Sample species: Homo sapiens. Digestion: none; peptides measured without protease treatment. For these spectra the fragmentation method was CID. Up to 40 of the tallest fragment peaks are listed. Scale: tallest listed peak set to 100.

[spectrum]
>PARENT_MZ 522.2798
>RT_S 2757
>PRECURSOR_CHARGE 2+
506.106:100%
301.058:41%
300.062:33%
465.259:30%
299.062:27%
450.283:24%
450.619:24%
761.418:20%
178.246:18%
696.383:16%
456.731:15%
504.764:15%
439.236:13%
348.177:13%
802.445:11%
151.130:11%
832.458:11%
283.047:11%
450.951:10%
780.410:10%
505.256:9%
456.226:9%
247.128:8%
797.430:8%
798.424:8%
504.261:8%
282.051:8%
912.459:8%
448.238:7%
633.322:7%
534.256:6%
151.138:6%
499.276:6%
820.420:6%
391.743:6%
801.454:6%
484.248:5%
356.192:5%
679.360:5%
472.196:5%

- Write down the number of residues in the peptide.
  9 residues.

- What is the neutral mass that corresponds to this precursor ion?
  1042.545 Da; that is (m/z − 1.00728) times 2.

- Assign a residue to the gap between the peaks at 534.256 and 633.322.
  gap=99.066; residue=valine (V); residue mass=99.068

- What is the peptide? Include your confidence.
  NPAKVWTDL
Certainty: very high
Alternatives: none close

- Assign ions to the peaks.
  m/z 247.128: y2 +DL
m/z 348.177: y3 +T
m/z 534.256: y4 +W
m/z 633.322: y5 +V
m/z 761.418: y6 +K
m/z 832.458: y7 +A
m/z 465.259: y8^2 +P
m/z 696.383: b6
m/z 797.430: b7 +T
m/z 912.459: b8 +D
m/z 456.731: b8^2
m/z 679.360: b6-17
m/z 780.410: b7-17

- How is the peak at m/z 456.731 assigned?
  The peak at m/z 456.731 comes from b8^2, that is, the first 8 residues (NPAKVWTD), charge 2+.

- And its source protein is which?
  Nucleoporin NUP188 (NUP188, Q5SRE5), residues 625 to 633.

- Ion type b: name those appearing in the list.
  b6, b7 and b8.

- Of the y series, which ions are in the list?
  y2, y3, y4, y5, y6, y7 and y8.